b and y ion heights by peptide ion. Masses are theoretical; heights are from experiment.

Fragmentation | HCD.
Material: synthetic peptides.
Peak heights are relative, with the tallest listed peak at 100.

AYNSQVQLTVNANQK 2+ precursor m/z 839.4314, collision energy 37
mz=147.113 int=10.0 <y1>
mz=235.108 int=79.0 <b2>
mz=275.171 int=25.0 <y2>
mz=349.151 int=42.0 <b3>
mz=389.214 int=63.0 <y3>
mz=436.183 int=36.0 <b4>
mz=460.251 int=60.0 <y4>
mz=564.241 int=11.0 <b5>
mz=574.294 int=100.0 <y5>
mz=663.310 int=10.0 <b6>
mz=673.363 int=42.0 <y6>
mz=774.410 int=63.0 <y7>
mz=887.495 int=46.0 <y8>
mz=1015.553 int=32.0 <y9>
mz=1114.621 int=29.0 <y10>
mz=1242.680 int=4.0 <y11>
mz=1329.712 int=6.0 <y12>

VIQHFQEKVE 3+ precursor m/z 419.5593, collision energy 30
mz=148.060 int=52.9 <y1>
mz=213.160 int=27.1 <b2>
mz=247.129 int=71.4 <y2>
mz=375.224 int=38.6 <y3>
mz=458.730 int=100.0 <y7²⁺>
mz=478.277 int=5.7 <b4>
mz=504.266 int=30.0 <y4>
mz=505.775 int=34.3 <b8²⁺>
mz=522.759 int=21.4 <y8²⁺>
mz=579.301 int=82.9 <y9²⁺>
mz=632.325 int=58.6 <y5>
mz=779.393 int=57.1 <y6>
mz=916.452 int=45.7 <y7>

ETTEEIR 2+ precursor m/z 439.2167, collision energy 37
mz=175.119 int=100.0 <y1>
mz=231.098 int=25.0 <b2>
mz=288.203 int=82.0 <y2>
mz=417.246 int=60.0 <y3>
mz=546.288 int=59.0 <y4>
mz=647.336 int=67.0 <y5>
mz=748.384 int=15.0 <y6>

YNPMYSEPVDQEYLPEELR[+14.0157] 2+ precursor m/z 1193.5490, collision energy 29
mz=189.135 int=4.0 <y1>
mz=278.114 int=19.0 <b2>
mz=302.219 int=9.0 <y2>
mz=375.166 int=9.0 <b3>
mz=431.261 int=3.0 <y3>
mz=506.207 int=15.0 <b4>
mz=657.357 int=61.0 <y5>
mz=669.270 int=12.0 <b5>
mz=751.380 int=11.0 <y12²⁺>
mz=770.441 int=13.0 <y6>
mz=885.345 int=4.0 <b7>
mz=933.504 int=10.0 <y7>
mz=1054.996 int=48.0 <y17²⁺>
mz=1062.547 int=10.0 <y8>
mz=1190.605 int=22.0 <y9>
mz=1305.632 int=18.0 <y10>
mz=1501.753 int=100.0 <y12>
mz=1630.796 int=14.0 <y13>
mz=1717.828 int=27.0 <y14>
mz=1880.891 int=8.0 <y15>

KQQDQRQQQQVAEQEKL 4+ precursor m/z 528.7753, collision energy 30
mz=132.102 int=5.0 <y1>
mz=260.197 int=10.0 <y2>
mz=314.656 int=2.0 <b5²⁺>
mz=347.513 int=5.0 <b8³⁺>
mz=359.193 int=5.0 <y6²⁺>
mz=389.239 int=7.0 <y3>
mz=390.199 int=23.0 <b9³⁺>
mz=392.707 int=5.0 <b6²⁺>
mz=408.727 int=2.0 <y7²⁺>
mz=432.885 int=19.0 <b10³⁺>
mz=456.736 int=12.0 <b7²⁺>
mz=465.908 int=4.0 <b11³⁺>
mz=500.246 int=12.0 <b4>
mz=517.298 int=12.0 <y4>
mz=520.765 int=43.0 <b8²⁺>
mz=584.794 int=65.0 <b9²⁺>
mz=646.341 int=30.0 <y5>
mz=648.824 int=100.0 <b10²⁺>
mz=662.000 int=1.0 <y16³⁺>
mz=698.358 int=27.0 <b11²⁺>
mz=717.378 int=81.0 <y6>
mz=733.877 int=8.0 <b12²⁺>
mz=798.398 int=3.0 <b13²⁺>
mz=816.446 int=17.0 <y7>
mz=944.505 int=2.0 <y8>

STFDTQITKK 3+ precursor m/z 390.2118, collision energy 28
mz=147.113 int=43.0 <y1>
mz=189.087 int=67.0 <b2>
mz=275.208 int=25.0 <y2>
mz=359.727 int=45.0 <y6²⁺>
mz=376.255 int=73.0 <y3>
mz=417.240 int=46.0 <y7²⁺>
mz=451.182 int=6.0 <b4>
mz=489.340 int=68.0 <y4>
mz=490.774 int=94.0 <y8²⁺>
mz=541.298 int=17.0 <y9²⁺>
mz=552.230 int=5.0 <b5>
mz=617.398 int=29.0 <y5>
mz=718.446 int=89.0 <y6>
mz=833.473 int=100.0 <y7>
mz=980.541 int=4.0 <y8>